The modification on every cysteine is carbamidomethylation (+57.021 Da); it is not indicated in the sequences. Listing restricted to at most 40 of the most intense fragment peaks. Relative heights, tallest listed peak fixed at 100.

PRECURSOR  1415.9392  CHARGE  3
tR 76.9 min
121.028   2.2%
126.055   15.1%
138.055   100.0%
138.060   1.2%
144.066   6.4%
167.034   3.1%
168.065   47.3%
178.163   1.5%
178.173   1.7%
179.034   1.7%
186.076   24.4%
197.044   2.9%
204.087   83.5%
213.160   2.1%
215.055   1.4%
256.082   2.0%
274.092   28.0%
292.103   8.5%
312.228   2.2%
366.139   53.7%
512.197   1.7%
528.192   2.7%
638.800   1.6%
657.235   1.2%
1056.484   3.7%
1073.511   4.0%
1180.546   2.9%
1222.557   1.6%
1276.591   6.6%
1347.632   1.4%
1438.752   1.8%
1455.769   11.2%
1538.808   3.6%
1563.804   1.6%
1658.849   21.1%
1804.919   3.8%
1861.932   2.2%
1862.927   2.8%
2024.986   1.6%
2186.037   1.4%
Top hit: VLVAPPSEEANTTK plus an N-glycan near 2790 Da; its composition is open, probability 0.90
Ion assignments: ox HexNAc fragment at 138.055, ox HexNAc fragment at 144.066, ox HexNAc-2H2O at 168.065, ox HexNAc-H2O at 186.076, ox HexNAc at 204.087, b2 at 213.160, ox NeuAc-H2O at 274.092, ox NeuAc at 292.103, b3 at 312.228, ox HexHexNAc at 366.139, ox HexHexNAcFuc at 512.197, ox Hex2HexNAc at 528.192, ox HexHexNAcNeuAc at 657.235, y10-NH3 at 1056.484, y10 at 1073.511, Y0 at 1455.769, Y1 at 1658.849, Y1+Fuc at 1804.919, Y2 at 1861.932, Y2 iso1 at 1862.927, Y4 at 2186.037

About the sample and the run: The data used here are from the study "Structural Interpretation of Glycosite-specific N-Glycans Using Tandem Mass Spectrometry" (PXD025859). Digestion protease: trypsin. How were the spectra acquired? On Orbitrap Fusion Lumos, using HCD.